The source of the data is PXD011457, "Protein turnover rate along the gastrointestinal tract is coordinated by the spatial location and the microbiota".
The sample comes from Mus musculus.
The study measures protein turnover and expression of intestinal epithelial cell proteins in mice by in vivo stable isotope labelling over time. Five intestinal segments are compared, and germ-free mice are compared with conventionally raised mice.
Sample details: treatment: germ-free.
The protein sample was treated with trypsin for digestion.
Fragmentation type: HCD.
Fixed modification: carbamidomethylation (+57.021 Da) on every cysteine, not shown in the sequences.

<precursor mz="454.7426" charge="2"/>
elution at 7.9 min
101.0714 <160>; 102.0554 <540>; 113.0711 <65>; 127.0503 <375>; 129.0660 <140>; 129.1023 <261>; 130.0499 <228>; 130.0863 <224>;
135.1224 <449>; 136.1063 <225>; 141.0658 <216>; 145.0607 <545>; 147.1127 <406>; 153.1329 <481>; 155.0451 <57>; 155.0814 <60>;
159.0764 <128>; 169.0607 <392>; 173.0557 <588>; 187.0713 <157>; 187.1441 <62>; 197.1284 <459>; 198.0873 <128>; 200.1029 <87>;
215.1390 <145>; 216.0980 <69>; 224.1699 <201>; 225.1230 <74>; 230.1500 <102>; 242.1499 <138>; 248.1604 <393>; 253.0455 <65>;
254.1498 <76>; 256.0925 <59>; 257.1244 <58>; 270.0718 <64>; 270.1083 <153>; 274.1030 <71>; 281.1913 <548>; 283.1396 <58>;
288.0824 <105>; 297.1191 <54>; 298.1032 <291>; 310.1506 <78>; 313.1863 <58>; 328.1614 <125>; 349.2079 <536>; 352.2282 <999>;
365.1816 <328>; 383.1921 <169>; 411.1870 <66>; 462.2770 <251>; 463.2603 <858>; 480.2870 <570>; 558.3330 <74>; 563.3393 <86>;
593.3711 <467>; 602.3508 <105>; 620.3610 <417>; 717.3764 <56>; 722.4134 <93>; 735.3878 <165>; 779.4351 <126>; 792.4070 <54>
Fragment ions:
153.1329 y1 +K[Label:13C(6)]
224.1699 y2 +A
281.1913 y3 +G
352.2282 y4 +A
480.2870 y5 +Q
593.3711 y6 +I
722.4134 y7 +E
779.4351 y8 +G
187.0713 b2 +EG
135.1224 y1-H2O
136.1063 y1-NH3
463.2603 y5-NH3
169.0607 b2-H2O
298.1032 b3-H2O
411.1870 b4-H2O
102.0554 a1
159.0764 a2
129.0660 int. AG
200.1029 int. QA
242.1499 int. IQ
257.1244 int. QAG
313.1863 int. IQA
328.1614 int. QAGA
101.0714 Imm-Q
Ranked matches:
1. EGEIQAGAK[Label:13C(6)] (very high)
Formula: C31[13C]6H63N11O15 | Theoretical neutral mass: 907.4706 Da | Error: +0.0 ppm | Share of listed intensity explained: 50% | Backbone bonds with an ion: 8 of 8 | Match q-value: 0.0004 | From protein: Cytoplasmic dynein 1 intermediate chain 2 (Dync1i2, O88487) | Location: 230-238 | Protein's organism: Mus musculus | Order taken from the database: none